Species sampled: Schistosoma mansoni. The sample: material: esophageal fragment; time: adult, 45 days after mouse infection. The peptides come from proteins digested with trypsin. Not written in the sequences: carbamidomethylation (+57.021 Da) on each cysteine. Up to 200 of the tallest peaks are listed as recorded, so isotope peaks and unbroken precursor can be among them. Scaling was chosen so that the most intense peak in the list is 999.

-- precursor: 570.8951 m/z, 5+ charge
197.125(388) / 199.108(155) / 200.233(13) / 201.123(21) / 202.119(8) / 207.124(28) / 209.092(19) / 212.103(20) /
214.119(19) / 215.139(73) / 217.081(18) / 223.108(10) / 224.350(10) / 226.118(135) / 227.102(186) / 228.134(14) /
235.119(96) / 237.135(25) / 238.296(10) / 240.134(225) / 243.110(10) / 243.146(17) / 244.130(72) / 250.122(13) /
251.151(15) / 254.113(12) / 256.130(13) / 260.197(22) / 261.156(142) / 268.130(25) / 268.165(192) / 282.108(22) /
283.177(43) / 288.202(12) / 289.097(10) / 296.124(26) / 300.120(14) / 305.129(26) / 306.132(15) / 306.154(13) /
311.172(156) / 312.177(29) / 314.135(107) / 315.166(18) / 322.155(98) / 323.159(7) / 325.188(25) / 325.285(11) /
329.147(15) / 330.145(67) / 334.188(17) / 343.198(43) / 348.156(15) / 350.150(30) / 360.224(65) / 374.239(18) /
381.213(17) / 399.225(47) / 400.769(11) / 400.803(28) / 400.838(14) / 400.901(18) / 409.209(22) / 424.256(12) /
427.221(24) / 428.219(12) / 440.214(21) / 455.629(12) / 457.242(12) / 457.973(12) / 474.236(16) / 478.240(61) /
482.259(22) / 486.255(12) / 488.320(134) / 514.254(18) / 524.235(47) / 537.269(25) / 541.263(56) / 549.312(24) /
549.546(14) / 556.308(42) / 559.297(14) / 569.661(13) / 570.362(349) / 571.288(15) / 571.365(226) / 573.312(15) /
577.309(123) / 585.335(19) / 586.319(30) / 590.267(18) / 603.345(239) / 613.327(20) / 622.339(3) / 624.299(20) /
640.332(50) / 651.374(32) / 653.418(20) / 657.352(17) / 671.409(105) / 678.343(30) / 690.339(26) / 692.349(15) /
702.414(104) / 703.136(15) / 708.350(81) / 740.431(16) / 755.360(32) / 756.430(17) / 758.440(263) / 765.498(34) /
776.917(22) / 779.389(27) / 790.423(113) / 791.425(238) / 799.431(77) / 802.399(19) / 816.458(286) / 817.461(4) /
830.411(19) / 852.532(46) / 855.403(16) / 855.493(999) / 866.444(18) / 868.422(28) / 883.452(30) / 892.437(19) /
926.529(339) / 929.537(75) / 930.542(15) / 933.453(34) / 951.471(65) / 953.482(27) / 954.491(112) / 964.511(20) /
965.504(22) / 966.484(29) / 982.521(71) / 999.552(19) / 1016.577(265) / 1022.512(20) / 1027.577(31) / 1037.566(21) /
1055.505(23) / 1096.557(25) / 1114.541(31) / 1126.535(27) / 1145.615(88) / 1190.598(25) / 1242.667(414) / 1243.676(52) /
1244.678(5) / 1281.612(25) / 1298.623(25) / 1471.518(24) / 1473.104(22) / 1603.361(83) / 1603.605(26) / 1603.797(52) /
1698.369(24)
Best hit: ATAPHVMKDPSYPAAAPESLNVDKVNK (confidence 0.99)
Precursor mass error: +0.3 ppm
Share of listed intensity explained: 39%
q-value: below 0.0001
Observed mass: 2849.439 Da
Order not shown by the fragments: A1-A3, P4-H5, K8-D9, P10-Y12, P13-A15, N26-K27
Annotation:
y11	1242.667
y7	816.458
y9	1016.577
y5	603.345
PAA internal	240.134
PAAA internal	311.172
y2	261.156
b3-H2O	226.118
y4	488.320
b6	577.309
PES internal	314.135
y6	702.414
y10	1145.615
b7	708.350
y7-NH3	799.431
y8	929.537
b3	244.130
PSY-H2O internal	330.145
b9	951.471
y3	360.224
b5	478.240
PESLN internal	541.263
y11 M+1	1243.676
PESLNV internal	640.332
y3-NH3	343.198
b9-H2O	933.453
y5-NH3	586.319
PAAA internal M+1	312.177
b7-H2O	690.339
PES-H2O internal	296.124
PAAAPE internal	537.269
b12	1298.623
a6	549.312
PESL internal	427.221
y15++	776.917
DPS-H2O internal	282.108
y11-NH3++	613.327
y9-NH3	999.552
y5-H2O	585.335
AAA internal	214.119
SLN internal	315.166
y12++	657.352
y2-H2O	243.146
PHV internal	334.188
VMKD internal	474.236
y8 M+1	930.542
y10++	573.312
PSY internal	348.156
NVD internal	329.147
DPS internal	300.120
b6-H2O	559.297
APH internal	306.154
NVDK internal	457.242
y11 M+2	1244.678
y7 M+1	817.461